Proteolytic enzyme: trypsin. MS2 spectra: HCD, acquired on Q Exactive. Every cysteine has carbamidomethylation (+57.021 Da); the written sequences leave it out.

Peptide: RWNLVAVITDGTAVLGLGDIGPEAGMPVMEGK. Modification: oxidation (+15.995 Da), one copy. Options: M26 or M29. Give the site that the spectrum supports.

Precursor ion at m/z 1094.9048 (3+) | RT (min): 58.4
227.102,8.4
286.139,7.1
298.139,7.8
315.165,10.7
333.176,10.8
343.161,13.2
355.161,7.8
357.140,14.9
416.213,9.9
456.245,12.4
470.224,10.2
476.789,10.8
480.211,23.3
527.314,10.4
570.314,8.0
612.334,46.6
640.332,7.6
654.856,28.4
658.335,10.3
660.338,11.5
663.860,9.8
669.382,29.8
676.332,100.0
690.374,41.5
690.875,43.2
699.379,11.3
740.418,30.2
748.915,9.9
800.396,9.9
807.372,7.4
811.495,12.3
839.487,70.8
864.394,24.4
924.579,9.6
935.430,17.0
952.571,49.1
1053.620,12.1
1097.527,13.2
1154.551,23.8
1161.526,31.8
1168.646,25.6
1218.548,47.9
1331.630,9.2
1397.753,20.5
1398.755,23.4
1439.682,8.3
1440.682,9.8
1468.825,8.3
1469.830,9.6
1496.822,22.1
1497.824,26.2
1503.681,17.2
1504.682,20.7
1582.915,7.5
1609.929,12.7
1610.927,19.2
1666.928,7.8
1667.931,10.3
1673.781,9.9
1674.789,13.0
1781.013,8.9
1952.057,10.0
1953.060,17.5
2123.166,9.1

The answer is M29, corresponding to RWNLVAVITDGTAVLGLGDIGPEAGMPVM(+15.99)EGK. Evidence: y4 at 480.211 and y6 at 676.332. Fits M29. Does not fit M26.

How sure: 0.99
Labelled peaks: 227.102 (int(PE)), 286.139 (int(LGD)), 298.139 (int(PEA)), 315.165 (y3-H2O), 333.176 (y3), 343.161 (int(GLGD)), 355.161 (int(GPEA)), 416.213 (y4-CH4SO), 476.789 (b8^2), 480.211 (y4), 527.314 (b9^2), 570.314 (b4), 612.334 (y6-CH4SO), 654.856 (b12-H2O^2), 663.860 (b12^2), 669.382 (b5), 676.332 (y6), 690.374 (b13-H2O^2), 690.875 (b13-H2O^2+i), 699.379 (b13^2), 740.418 (b6), 748.915 (b14^2), 800.396 (y8-CH4SO), 807.372 (y7), 811.495 (a7), 839.487 (b7), 864.394 (y8), 924.579 (a8), 935.430 (y9), 952.571 (b8), 1053.620 (b9), 1097.527 (y11-CH4SO), 1154.551 (y12-CH4SO), 1161.526 (y11), 1168.646 (b10), 1218.548 (y12), 1331.630 (y13), 1397.753 (b13), 1398.755 (b13+i), 1439.682 (y15-CH4SO), 1440.682 (y15-CH4SO+i), 1468.825 (a14), 1469.830 (a14+i), 1496.822 (b14), 1497.824 (b14+i), 1503.681 (y15), 1504.682 (y15+i), 1666.928 (b16), 1667.931 (b16+i), 1673.781 (y17), 1674.789 (y17+i), 1952.057 (b19), 1953.060 (b19+i)